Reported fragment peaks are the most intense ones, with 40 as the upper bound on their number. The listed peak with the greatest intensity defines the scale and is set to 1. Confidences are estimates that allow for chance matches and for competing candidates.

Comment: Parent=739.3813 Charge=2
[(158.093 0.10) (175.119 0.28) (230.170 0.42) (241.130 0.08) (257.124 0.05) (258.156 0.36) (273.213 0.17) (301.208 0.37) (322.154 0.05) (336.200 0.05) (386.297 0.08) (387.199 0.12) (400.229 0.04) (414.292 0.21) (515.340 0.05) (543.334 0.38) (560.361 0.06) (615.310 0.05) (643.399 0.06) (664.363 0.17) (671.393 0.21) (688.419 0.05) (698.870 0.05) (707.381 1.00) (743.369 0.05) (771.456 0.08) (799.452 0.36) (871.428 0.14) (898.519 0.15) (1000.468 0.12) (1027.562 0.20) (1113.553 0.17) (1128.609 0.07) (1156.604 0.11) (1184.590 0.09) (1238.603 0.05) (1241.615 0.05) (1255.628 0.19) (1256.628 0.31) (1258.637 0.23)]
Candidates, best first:
* (tmt)-ALEQQVEEM(ox)R - 99%
Mods: a TMT 6/10/11-plex tag on the N-terminus and oxidation on M9 | Formula: C58[13C]4H105N16[15N]O22S | Backbone bonds with an ion: 9 of 9 | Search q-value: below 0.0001 | Protein's organism: Mus musculus | Residues the ladder does not order: none
Identified fragments: 158.093 [y1-NH3]; 175.119 [y1]; 230.170 [intact tag]; 258.156 [y2-CH4SO]; 273.213 [a1]; 301.208 [b1]; 322.154 [y2]; 386.297 [a2]; 387.199 [y3-CH4SO]; 414.292 [b2]; 515.340 [a3]; 543.334 [b3]; 615.310 [y5-CH4SO]; 643.399 [a4]; 671.393 [b4]; 707.381 [precursor-CH4SO²⁺]; 743.369 [y6-CH4SO]; 771.456 [a5]; 799.452 [b5]; 871.428 [y7-CH4SO]; 898.519 [b6]; 1000.468 [y8-CH4SO]; 1027.562 [b7]; 1113.553 [y9-CH4SO]; 1128.609 [a8]; 1156.604 [b8]

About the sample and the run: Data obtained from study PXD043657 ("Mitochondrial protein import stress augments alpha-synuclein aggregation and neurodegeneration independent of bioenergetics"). The material is from Mus musculus. Sample conditions: material: spinal cord, Triton X-100 insoluble fraction; extract: 0.5% Triton X-100 insoluble fraction. Proteins were cut into peptides with trypsin. Mass spectrometer: Orbitrap Fusion Lumos.